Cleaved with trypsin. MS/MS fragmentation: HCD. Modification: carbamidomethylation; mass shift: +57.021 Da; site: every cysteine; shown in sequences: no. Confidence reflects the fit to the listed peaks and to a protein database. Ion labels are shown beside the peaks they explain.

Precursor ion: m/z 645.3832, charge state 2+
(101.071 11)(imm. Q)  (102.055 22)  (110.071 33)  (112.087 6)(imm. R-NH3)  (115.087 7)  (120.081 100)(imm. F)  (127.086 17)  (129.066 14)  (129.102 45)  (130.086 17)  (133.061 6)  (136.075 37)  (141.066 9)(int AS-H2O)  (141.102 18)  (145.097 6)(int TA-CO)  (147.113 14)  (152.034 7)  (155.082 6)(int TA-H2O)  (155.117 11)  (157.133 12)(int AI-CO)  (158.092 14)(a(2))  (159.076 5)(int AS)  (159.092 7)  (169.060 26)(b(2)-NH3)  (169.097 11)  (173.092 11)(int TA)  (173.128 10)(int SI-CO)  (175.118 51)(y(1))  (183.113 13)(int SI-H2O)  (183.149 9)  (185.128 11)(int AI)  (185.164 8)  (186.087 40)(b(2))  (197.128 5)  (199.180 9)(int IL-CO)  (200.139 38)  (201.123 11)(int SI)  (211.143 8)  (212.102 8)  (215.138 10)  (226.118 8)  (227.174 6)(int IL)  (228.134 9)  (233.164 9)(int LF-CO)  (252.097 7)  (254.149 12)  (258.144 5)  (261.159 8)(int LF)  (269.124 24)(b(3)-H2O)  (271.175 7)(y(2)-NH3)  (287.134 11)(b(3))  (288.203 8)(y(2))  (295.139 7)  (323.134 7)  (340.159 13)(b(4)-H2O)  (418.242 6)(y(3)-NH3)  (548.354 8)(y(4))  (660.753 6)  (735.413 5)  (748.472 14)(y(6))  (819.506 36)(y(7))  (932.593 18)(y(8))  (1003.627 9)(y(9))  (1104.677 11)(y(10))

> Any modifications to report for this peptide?
Modifications to report: none.

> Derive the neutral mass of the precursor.
1288.752 Da, obtained as 2 × (m/z − 1.00728).

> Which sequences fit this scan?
{"GQTAIASILFLR": "secure, 99%"}

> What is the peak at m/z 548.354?
Identity of m/z 548.354: y(4) - the last 4 residues (LFLR), charge 1+.

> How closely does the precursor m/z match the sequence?
The calculated m/z equals 645.3824; accordingly, the error equals +1.2 ppm.